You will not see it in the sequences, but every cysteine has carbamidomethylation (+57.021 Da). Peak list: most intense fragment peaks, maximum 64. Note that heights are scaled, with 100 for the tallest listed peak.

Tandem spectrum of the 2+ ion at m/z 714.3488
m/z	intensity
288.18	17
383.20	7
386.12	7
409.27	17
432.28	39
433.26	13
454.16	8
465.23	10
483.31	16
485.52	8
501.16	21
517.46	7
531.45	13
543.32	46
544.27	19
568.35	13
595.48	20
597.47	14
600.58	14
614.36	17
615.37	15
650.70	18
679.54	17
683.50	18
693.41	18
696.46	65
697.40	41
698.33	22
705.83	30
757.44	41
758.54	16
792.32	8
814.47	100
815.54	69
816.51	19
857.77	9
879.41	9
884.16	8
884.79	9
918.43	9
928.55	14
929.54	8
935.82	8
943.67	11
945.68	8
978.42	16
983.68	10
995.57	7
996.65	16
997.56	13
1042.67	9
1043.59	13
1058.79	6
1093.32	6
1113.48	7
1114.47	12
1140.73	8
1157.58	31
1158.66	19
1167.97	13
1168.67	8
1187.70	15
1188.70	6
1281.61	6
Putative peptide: (+42.01)-EVDDLGPEVGDIK
Posterior probability: 85%
Modifications: acetylation on the N-terminus; Chemical formula: C61H98N14O25; Precursor error: +0.2 ppm; Intensity explained: 35%; Backbone bonds with an ion: 9 of 12; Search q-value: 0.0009; Source protein: ATP-dependent RNA helicase DHX15 (DHX15, O43143); Protein positions: 372-384; Organism: Homo sapiens
Peak assignments: 814.47 is y8 | 757.44 is y7 | 432.28 is y4 | 1157.58 is y11 | 705.83 is precursor-H2O++ | 501.16 is b4 | 1158.66 is y11 iso1 | 614.36 is b5 | 758.54 is y7 iso1 | 978.42 is b9-H2O | 433.26 is y4 iso1 | 531.45 is y5 | 879.41 is b8-H2O | 1042.67 is y10 | 1168.67 is b11 | 386.12 is b3 | 1281.61 is b12

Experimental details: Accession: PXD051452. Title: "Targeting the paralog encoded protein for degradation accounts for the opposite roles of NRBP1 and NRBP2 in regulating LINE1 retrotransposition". Origin (species): Homo sapiens. Proteins were subjected to digestion with trypsin. Fragment tolerance: 0.5 m/z.